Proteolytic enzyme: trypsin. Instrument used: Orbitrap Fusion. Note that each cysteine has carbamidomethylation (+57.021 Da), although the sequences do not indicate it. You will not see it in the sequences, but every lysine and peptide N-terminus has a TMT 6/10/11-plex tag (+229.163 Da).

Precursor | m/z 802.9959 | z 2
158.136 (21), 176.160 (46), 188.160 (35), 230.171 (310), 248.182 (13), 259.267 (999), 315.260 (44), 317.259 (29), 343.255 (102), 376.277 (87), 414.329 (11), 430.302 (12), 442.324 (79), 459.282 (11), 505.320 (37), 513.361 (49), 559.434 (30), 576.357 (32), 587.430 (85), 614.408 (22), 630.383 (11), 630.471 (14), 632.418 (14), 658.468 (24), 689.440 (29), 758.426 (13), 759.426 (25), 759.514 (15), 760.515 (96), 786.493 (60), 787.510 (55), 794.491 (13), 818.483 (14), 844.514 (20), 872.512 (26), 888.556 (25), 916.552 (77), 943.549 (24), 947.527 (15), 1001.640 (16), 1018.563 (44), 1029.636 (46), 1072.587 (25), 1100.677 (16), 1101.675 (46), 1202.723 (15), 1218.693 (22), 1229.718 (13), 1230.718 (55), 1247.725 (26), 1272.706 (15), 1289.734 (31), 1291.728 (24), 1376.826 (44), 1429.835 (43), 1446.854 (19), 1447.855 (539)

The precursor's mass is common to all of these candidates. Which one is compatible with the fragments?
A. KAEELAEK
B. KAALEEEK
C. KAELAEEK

Best fit: A
Totals of matched b and y ions: 14 for A, 8 for B and 10 for C.

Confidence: 0.99
Identified fragments: intact tag = 230.17 | y1 = 376.28 | y2 = 505.32 | a1 = 559.43 | y3 = 576.36 | b1 = 587.43 | a2 = 630.47 | b2 = 658.47 | y4 = 689.44 | a3 = 759.51 | b3 = 787.51 | y5 = 818.48 | a4 = 888.56 | b4 = 916.55 | y6 = 947.53 | a5 = 1001.64 | y7 = 1018.56 | b5 = 1029.64 | b6 = 1100.68 | b7 = 1229.72